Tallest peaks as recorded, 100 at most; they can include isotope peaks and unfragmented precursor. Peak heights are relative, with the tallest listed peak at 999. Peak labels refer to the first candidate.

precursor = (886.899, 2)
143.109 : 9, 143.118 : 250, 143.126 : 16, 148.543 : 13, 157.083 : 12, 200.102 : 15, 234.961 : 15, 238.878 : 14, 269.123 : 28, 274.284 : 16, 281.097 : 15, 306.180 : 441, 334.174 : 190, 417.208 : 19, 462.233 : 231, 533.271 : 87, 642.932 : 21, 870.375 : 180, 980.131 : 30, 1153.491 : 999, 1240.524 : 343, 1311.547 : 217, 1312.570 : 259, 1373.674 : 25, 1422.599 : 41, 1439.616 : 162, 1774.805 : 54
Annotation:
y7: 870.375
y10 +PAD: 1153.491
y11 +S: 1240.524
y13 +QA: 1439.616
b2 +(cam)-LY: 334.174
b3 +Q: 462.233
b4 +A: 533.271
y13-NH3: 1422.599
a1: 143.118
a2: 306.180
internal QA: 200.102
Top hit: (cam)-LYQASPADSGEYVC(cam)R
Estimated confidence: 35%
Measured neutral mass: 1771.783 Da

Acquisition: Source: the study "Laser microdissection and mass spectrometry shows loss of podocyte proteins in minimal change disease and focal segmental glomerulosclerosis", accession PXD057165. The sample was taken from Homo sapiens. Digestion was done with trypsin. Run on Q Exactive.